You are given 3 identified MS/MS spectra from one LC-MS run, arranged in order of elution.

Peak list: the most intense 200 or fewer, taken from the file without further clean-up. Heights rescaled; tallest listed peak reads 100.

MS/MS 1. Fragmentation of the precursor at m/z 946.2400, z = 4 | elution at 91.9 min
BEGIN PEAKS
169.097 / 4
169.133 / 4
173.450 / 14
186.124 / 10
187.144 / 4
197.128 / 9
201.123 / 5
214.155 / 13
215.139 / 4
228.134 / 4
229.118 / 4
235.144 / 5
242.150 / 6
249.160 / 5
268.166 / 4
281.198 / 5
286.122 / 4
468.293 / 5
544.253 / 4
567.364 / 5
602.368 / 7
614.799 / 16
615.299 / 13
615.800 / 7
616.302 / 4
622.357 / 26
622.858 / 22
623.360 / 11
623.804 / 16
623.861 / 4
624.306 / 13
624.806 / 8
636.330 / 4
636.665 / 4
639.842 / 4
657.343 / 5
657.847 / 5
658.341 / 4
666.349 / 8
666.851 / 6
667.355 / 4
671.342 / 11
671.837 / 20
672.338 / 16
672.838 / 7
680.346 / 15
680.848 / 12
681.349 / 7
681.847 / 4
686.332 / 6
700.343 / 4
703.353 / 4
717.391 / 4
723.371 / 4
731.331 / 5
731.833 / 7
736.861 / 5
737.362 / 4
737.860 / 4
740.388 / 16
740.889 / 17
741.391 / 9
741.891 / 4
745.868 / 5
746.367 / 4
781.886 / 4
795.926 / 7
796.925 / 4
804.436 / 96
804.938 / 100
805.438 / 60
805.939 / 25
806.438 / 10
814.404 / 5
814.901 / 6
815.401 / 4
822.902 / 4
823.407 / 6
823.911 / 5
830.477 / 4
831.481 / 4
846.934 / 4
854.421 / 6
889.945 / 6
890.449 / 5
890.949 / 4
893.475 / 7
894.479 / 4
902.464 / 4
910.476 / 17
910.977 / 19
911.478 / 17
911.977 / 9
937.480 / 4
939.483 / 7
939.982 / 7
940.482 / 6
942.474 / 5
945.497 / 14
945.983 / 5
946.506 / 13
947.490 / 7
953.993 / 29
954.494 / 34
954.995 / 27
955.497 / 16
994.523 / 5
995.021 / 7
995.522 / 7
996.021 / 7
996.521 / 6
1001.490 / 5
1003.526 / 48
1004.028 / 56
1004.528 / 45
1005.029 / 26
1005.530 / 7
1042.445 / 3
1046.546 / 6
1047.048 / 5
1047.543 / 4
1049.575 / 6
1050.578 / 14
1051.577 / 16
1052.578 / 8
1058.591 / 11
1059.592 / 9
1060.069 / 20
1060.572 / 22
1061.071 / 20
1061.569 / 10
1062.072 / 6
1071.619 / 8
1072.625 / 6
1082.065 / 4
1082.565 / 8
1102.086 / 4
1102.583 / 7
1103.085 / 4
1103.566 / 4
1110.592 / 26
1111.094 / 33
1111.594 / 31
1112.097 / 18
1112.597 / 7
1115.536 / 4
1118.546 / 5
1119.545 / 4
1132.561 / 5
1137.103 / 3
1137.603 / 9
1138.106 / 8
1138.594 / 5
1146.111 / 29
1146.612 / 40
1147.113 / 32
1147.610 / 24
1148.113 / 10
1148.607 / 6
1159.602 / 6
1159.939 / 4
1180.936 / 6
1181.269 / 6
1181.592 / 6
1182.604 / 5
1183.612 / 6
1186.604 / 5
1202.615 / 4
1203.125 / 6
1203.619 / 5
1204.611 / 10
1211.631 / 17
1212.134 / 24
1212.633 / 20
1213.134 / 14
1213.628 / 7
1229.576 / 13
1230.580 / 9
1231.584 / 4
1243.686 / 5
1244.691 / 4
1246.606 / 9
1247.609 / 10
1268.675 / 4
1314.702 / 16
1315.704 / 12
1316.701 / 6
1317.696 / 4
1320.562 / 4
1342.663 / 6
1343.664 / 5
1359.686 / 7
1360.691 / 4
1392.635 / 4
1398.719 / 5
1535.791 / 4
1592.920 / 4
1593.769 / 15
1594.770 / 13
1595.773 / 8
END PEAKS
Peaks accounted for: 1314.702 y(12)+, 804.436 y(14)++, 910.476 y(16)++, 953.993 y(17)++, 636.330 y(17)+++, 1003.526 y(18)++, 1060.069 y(19)++, 1110.592 y(20)++, 1146.111 y(21)++, 1211.631 y(22)++, 994.523 y(28)+++, 242.150 b(2)+, 703.353 b(6)+, 1132.561 b(11)+, 1246.606 b(12)+, 623.804 b(12)++, 1359.686 b(13)+, 680.346 b(13)++, 745.868 b(14)++, 795.926 y(14)-NH3++, 1102.086 y(20)-NH3++, 1137.103 y(21)-H2O++, 1137.603 y(21)-NH3++, 1202.615 y(22)-H2O++, 686.332 b(6)-NH3+, 854.421 b(8)-NH3+, 1001.490 b(9)-NH3+, 1115.536 b(11)-NH3+, 1182.604 b(12)-CH4SO+, 1229.576 b(12)-NH3+, 614.799 b(12)-H2O++, 1342.663 b(13)-NH3+, 671.342 b(13)-H2O++, 671.837 b(13)-NH3++, 736.861 b(14)-H2O++, 822.902 b(16)-H2O++, 214.155 a(2)+, 945.983 precursor++++, 169.097 PA internal, 187.144 TI-CO internal, 197.128 TI-H2O internal, 201.123 TV internal, 215.139 TI internal, 228.134 NL internal, 544.253 PAFGGN internal, 615.299 b(12)-H2O++ iso1, 615.800 b(12)-H2O++ iso2, 616.302 b(12)-H2O++ iso3, 624.306 b(12)++ iso1, 624.806 b(12)++ iso2, 636.665 y(17)+++ iso1, 672.338 b(13)-NH3++ iso1, 672.838 b(13)-NH3++ iso2, 680.848 b(13)++ iso1, 681.349 b(13)++ iso2, 681.847 b(13)++ iso3, 737.362 b(14)-H2O++ iso1, 737.860 b(14)-H2O++ iso2, 746.367 b(14)++ iso1, 804.938 y(14)++ iso1, 805.438 y(14)++ iso2, 805.939 y(14)++ iso3, 823.407 b(16)-H2O++ iso1, 823.911 b(16)-H2O++ iso2, 910.977 y(16)++ iso1, 911.478 y(16)++ iso2, 911.977 y(16)++ iso3, 954.494 y(17)++ iso1, 954.995 y(17)++ iso2, 955.497 y(17)++ iso3, 1004.028 y(18)++ iso1, 1004.528 y(18)++ iso2, 1005.029 y(18)++ iso3, 1060.572 y(19)++ iso1, 1061.071 y(19)++ iso2, 1061.569 y(19)++ iso3, 1102.583 y(20)-NH3++ iso1, 1103.085 y(20)-NH3++ iso2, 1111.094 y(20)++ iso1, 1111.594 y(20)++ iso2, 1112.097 y(20)++ iso3, 1138.106 y(21)-NH3++ iso1, 1146.612 y(21)++ iso1, 1147.113 y(21)++ iso2, 1147.610 y(21)++ iso3, 1183.612 b(12)-CH4SO+ iso1, 1203.125 y(22)-H2O++ iso1, 1203.619 y(22)-H2O++ iso2, 1212.134 y(22)++ iso1, 1212.633 y(22)++ iso2, 1213.134 y(22)++ iso3, 1230.580 b(12)-NH3+ iso1, 1231.584 b(12)-NH3+ iso2, 1247.609 b(12)+ iso1, 1315.704 y(12)+ iso1, 1316.701 y(12)+ iso2, 1317.696 y(12)+ iso3, 1343.664 b(13)-NH3+ iso1, 1360.691 b(13)+ iso1
First choice: QLGM[+15.9949]TRPAFGGNLMATIVSPDHRPQMATVRPGVMK via the M+1 peak
Estimated probability: 0.90
Neutral mass: 3780.931 Da (M+1 peak)

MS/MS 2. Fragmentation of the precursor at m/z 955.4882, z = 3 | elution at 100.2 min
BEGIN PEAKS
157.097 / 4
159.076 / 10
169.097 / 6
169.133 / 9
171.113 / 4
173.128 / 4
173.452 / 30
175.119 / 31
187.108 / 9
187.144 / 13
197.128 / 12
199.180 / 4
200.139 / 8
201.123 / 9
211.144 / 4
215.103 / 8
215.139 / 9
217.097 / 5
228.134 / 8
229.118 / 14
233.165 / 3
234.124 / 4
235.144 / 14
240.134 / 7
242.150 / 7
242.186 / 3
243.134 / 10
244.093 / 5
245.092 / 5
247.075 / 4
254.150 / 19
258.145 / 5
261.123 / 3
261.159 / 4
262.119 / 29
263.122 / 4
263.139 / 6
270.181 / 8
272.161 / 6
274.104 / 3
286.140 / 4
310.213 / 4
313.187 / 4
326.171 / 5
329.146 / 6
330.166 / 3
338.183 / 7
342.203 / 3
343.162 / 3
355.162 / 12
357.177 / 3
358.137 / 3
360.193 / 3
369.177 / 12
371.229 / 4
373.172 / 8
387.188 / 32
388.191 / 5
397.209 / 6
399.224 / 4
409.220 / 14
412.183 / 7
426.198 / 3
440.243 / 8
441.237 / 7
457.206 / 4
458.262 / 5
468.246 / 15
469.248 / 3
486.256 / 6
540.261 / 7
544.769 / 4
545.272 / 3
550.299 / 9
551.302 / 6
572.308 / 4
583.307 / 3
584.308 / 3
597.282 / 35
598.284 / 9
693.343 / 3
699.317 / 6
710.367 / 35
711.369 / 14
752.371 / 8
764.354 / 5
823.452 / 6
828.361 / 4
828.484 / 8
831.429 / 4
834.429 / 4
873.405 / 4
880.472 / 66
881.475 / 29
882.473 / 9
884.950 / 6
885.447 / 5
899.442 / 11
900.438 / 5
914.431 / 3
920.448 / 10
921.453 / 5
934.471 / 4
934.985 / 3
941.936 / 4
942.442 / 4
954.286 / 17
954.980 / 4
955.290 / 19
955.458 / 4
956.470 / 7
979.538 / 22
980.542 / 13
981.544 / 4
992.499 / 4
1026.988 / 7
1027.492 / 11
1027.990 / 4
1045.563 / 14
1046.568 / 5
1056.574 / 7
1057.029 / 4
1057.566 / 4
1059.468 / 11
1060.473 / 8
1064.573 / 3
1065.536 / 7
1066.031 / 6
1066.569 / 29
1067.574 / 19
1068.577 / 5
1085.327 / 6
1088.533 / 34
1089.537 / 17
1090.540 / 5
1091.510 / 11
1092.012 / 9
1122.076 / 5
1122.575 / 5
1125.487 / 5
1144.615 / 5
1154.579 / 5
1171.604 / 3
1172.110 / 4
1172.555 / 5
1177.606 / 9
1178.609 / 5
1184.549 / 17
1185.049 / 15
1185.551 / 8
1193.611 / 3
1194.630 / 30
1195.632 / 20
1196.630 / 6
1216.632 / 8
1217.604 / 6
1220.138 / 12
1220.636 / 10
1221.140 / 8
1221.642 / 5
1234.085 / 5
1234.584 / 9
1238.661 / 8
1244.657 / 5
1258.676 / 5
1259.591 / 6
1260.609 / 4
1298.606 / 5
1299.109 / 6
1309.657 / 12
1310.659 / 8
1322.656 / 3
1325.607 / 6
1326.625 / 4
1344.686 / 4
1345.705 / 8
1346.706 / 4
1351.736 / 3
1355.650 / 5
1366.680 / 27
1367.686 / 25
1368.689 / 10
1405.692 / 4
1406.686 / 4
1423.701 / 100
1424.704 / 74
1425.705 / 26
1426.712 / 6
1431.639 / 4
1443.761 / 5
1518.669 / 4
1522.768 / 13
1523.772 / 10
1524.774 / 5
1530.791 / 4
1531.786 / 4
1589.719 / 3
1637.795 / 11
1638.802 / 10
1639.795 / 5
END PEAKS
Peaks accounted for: 175.119 y(1)+, 764.354 y(8)+, 934.471 y(10)+, 1088.533 y(12)+, 544.769 y(12)++, 1216.632 y(13)+, 1344.686 y(14)+, 1443.761 y(15)+, 1530.791 y(16)+, 834.429 y(17)++, 884.950 y(18)++, 1065.536 y(21)++, 1122.076 y(22)++, 1171.604 y(23)++, 1220.138 y(24)++, 262.119 b(2)+, 1057.029 y(21)-NH3++, 245.092 b(2)-NH3+, 234.124 a(2)+, 263.122 b(2)+ iso1, 545.272 y(12)++ iso1, 885.447 y(18)++ iso1, 1066.031 y(21)++ iso1, 1089.537 y(12)+ iso1, 1090.540 y(12)+ iso2, 1122.575 y(22)++ iso1, 1172.110 y(23)++ iso1, 1220.636 y(24)++ iso1, 1221.140 y(24)++ iso2, 1221.642 y(24)++ iso3, 1531.786 y(16)+ iso1
First choice: FNYPVIFDVTHSVQKPGGLGTATSGDR via the M+1 peak
Estimated probability: 0.90
Neutral mass: 2863.443 Da (M+1 peak)

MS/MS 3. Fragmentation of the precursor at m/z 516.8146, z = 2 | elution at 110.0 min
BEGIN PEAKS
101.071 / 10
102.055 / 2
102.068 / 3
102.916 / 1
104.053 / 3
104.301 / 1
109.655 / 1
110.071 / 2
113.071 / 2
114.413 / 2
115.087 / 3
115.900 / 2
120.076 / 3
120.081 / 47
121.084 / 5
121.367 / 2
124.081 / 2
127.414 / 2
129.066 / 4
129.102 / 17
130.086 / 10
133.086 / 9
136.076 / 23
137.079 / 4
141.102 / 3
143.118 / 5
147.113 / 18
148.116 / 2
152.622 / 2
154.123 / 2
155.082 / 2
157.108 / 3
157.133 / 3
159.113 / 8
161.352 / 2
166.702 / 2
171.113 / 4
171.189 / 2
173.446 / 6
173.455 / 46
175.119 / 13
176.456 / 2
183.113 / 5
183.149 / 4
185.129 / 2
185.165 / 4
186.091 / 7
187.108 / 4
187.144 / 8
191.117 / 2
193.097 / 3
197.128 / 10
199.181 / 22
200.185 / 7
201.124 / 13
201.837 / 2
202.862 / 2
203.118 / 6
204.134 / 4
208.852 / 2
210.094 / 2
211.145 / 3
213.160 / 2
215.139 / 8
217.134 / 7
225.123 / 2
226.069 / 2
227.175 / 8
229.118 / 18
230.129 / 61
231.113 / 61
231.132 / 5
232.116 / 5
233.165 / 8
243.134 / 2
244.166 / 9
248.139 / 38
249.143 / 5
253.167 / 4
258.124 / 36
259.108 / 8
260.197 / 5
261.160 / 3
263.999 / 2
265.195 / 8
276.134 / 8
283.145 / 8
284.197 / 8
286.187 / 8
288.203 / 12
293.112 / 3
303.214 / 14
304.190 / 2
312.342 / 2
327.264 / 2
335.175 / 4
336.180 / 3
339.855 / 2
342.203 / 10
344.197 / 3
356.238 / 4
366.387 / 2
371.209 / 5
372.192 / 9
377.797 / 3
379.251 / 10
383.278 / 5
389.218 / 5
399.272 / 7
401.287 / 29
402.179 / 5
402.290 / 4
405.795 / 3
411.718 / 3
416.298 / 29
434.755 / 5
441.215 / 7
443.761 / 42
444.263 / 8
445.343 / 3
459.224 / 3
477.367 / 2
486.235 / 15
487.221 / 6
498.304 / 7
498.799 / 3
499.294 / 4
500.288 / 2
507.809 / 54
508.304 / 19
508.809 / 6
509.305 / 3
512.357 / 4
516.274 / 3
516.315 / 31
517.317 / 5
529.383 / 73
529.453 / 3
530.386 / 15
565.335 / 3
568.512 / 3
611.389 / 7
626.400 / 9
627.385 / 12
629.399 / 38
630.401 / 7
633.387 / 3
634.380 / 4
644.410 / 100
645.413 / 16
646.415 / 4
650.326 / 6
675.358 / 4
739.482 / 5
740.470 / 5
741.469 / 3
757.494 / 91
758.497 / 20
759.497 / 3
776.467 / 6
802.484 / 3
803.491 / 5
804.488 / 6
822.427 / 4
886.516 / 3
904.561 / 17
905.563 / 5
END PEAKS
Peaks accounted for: 147.113 y(1)+, 303.214 y(2)+, 416.298 y(3)+, 529.383 y(4)+, 265.195 y(4)++, 644.410 y(5)+, 757.494 y(6)+, 379.251 y(6)++, 904.561 y(7)+, 276.134 b(2)+, 389.218 b(3)+, 886.516 b(7)+, 443.761 b(7)++, 129.102 y(1)-H2O+, 130.086 y(1)-NH3+, 286.187 y(2)-NH3+, 399.272 y(3)-NH3+, 512.357 y(4)-NH3+, 626.400 y(5)-H2O+, 627.385 y(5)-NH3+, 739.482 y(6)-H2O+, 740.470 y(6)-NH3+, 258.124 b(2)-H2O+, 259.108 b(2)-NH3+, 371.209 b(3)-H2O+, 372.192 b(3)-NH3+, 486.235 b(4)-H2O+, 487.221 b(4)-NH3+, 434.755 b(7)-H2O++, 101.071 a(1)+, 248.139 a(2)+, 507.809 precursor-H2O++, 508.304 precursor-NH3++, 199.181 LL-CO internal, 201.124 LD-CO internal, 227.175 LL internal, 229.118 LD internal, 233.165 FL-CO internal, 261.160 FL internal, 342.203 LDL internal, 383.278 LLR internal, 498.304 DLLR internal, 120.081 F immonium, 121.084 F immonium iso1, 148.116 y(1)+ iso1, 200.185 LL-CO internal iso1, 249.143 a(2)+ iso1, 444.263 b(7)++ iso1, 508.809 precursor-NH3++ iso1, 530.386 y(4)+ iso1, 645.413 y(5)+ iso1, 646.415 y(5)+ iso2, 741.469 y(6)-NH3+ iso1, 758.497 y(6)+ iso1, 759.497 y(6)+ iso2, 905.563 y(7)+ iso1
First choice: QFLDLLRK
Estimated probability: 0.99
Neutral mass: 1031.615 Da

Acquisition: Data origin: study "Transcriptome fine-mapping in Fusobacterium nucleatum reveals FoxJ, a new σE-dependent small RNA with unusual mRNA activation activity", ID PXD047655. The specimen is from Fusobacterium nucleatum subsp. nucleatum ATCC 23726. The proteins underwent trypsin digestion. Spectra were acquired by HCD fragmentation; the instrument was Orbitrap Fusion.